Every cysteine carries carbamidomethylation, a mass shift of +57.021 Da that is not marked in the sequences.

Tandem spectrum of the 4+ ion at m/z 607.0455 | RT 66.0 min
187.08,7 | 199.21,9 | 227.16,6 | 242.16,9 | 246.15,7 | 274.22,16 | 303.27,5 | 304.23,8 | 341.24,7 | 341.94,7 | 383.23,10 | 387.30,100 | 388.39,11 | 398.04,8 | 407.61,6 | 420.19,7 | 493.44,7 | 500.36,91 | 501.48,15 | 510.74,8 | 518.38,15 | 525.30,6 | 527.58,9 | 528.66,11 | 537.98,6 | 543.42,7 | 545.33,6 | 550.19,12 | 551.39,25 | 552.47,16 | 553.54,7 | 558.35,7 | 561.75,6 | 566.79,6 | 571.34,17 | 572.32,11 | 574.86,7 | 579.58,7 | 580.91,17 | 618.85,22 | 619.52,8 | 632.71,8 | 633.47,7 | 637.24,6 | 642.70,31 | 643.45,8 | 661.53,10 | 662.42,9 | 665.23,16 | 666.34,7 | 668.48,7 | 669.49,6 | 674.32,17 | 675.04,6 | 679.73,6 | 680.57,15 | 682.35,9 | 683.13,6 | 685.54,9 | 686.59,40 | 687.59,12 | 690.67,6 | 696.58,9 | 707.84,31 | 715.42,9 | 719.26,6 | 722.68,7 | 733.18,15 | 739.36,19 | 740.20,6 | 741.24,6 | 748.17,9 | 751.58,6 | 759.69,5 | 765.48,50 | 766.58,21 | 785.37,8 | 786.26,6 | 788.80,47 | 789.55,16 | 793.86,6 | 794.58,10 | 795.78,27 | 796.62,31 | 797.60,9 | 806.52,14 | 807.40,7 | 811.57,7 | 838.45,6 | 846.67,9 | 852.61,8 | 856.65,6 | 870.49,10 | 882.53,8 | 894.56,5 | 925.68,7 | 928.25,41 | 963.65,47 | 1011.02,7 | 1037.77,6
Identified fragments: y2 = 274.22, y3 = 387.30, y4 = 500.36, y5 = 571.34, y6 = 685.54, b5 = 665.23, b12 2+ = 733.18, b15 2+ = 928.25, b16 2+ = 963.65, b16 3+ = 642.70, y3 isotope = 388.39, y4 isotope = 501.48, b5 isotope = 666.34
Possible sequences:
- N(+0.98)CELFEKHGEYGFQNALIVR, 0.95
Elemental formula: C108H161N29O33S
Mass error: -0.1 ppm
Matched intensity: 30%
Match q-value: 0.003
Observed mass: 2424.153 Da

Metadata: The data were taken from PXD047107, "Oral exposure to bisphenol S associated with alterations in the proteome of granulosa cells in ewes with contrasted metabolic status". Species of origin: Ovis aries. Conditions of this sample: strain: Ile-de-France; material: granulosa cells from preovulatory follicles; fraction: gel band 1. The protease used was trypsin. Acquisition was done on LTQ Orbitrap Velos. Low-resolution MS/MS; allow 0.5 m/z on fragment masses.